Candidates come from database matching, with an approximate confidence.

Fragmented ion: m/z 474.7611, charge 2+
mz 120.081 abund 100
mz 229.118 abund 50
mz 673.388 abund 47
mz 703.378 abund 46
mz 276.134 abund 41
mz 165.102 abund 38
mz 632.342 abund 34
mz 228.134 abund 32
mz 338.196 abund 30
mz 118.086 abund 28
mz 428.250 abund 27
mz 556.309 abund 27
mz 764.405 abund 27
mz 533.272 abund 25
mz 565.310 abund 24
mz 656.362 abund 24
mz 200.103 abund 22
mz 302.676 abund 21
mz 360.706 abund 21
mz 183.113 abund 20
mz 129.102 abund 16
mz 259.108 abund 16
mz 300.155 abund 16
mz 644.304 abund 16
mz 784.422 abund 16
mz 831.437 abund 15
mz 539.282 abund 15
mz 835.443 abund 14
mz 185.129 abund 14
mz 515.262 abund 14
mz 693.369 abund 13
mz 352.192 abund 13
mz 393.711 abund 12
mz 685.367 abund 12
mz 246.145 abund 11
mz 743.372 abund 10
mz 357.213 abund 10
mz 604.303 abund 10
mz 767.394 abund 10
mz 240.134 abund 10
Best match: FQKEVAQV
Probability correct: 99%
Precursor mass error: +0.0 ppm
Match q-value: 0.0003
Protein's organism: Homo sapiens
Order not shown by the fragments: F1-Q2, K3-E4
Identified fragments:
mz,ion
118.086,y1
120.081,F immonium
200.103,internal-AQ
228.134,y2-18
229.118,y2-17
246.145,y2
259.108,b2-17
276.134,b2
300.155,y3-17
352.192,b6^2
357.213,internal-KEV
428.250,internal-KEVA
515.262,b4-18
533.272,b4
632.342,b5
656.362,y6-17
673.388,y6
685.367,b6-18
703.378,b6
784.422,y7-17
831.437,b7

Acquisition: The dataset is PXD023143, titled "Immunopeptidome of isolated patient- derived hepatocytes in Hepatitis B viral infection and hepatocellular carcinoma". The sample was prepared from Homo sapiens. Sample details: extract: HLA-I bound peptides (immunoprecipitation). Sample preparation did not include digestion with a protease. Fragmentation by HCD; spectra measured on Orbitrap Fusion Lumos.